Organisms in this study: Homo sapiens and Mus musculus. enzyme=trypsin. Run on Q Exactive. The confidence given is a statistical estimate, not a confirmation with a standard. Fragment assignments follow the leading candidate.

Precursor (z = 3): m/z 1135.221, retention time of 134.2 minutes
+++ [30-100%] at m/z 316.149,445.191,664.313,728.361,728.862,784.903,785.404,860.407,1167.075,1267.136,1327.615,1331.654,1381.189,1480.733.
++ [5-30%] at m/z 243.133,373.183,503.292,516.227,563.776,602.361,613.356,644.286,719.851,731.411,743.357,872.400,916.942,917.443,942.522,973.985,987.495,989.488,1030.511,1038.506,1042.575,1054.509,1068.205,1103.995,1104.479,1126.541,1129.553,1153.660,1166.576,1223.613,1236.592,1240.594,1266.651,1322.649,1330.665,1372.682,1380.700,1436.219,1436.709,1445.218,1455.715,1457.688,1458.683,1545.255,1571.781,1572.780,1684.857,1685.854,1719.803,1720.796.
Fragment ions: 503.29 = y4, 602.36 = y5, 731.41 = y6, 989.49 = y8, 1126.54 = y9, 563.78 = y9 2+, 1240.59 = y10, 1327.62 = y11, 664.31 = y11 2+, 1455.72 = y12, 728.36 = y12 2+, 784.90 = y13 2+, 1719.80 = y14, 860.41 = y14 2+, 916.94 = y15 2+, 1166.58 = y19 2+, 1266.65 = y21 2+, 1380.70 = y23 2+, 316.15 = b3, 445.19 = b4, 516.23 = b5, 644.29 = b6, 743.36 = b7, 872.40 = b8, 1458.68 = b13, 1571.78 = b14, 1684.86 = b15, 719.85 = y12-NH3 2+, 1322.65 = y22-NH3 2+, 1436.22 = y24-NH3 2+, 1054.51 = b10-H2O, 1030.51 = b18-NH3 2+, 1129.55 = parent-NH3 3+, 243.13 = int LE, 728.86 = y12 2+ 13C, 785.40 = y13 2+ 13C, 917.44 = y15 2+ 13C, 1167.08 = y19 2+ 13C, 1436.71 = y24-NH3 2+ 13C, 1572.78 = b14 13C, 1685.85 = b15 13C, 1720.80 = y14 13C
Hits:
1. SDLEAQVESLKEELIC(triox)LKSNHEEEVNTLR, probability 0.90
Modifications: trioxidation on C16
Calculated mass: 3402.6461 Da
Matched intensity: 72%
Cleavages seen: 19 of 28
Neutral mass: 3402.641 Da
Order not shown by the fragments: S1-L3, S9-L10, K11-E13, N26-R29